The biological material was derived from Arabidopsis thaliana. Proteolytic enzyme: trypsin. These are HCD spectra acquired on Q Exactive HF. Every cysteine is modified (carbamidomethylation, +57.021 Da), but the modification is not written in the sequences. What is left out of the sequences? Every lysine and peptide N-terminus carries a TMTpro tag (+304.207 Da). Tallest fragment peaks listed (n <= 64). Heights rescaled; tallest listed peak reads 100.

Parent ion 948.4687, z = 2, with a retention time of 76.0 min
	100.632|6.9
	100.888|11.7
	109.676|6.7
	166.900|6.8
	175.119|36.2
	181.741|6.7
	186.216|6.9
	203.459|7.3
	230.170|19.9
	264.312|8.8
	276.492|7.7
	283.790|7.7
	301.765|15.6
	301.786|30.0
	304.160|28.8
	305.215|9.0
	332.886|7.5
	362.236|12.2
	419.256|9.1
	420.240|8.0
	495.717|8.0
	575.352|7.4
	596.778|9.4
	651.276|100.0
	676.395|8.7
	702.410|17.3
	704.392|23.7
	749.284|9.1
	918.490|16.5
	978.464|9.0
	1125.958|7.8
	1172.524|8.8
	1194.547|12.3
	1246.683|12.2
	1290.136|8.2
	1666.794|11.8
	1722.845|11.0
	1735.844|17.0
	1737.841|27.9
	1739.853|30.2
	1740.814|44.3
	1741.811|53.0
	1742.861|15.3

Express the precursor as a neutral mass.
It comes to 1894.923 Da, via (m/z − 1.00728) × 2.

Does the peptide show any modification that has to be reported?
No modifications to list.

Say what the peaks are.
y1 175.119, y2 304.160, intact tag 305.215, b1 362.236, b2 419.256, y5 651.276, b5 702.410, y6-NH3 749.284, b7 918.490, y8 978.464

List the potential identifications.
GGPSVSEIVDSMEER
Confidence in the match: firm, 99%
Alternatives: none

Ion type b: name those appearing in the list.
b1, b2, b5 and b7.

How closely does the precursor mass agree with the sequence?
The calculated m/z is 948.4706, so the error is -2.0 ppm.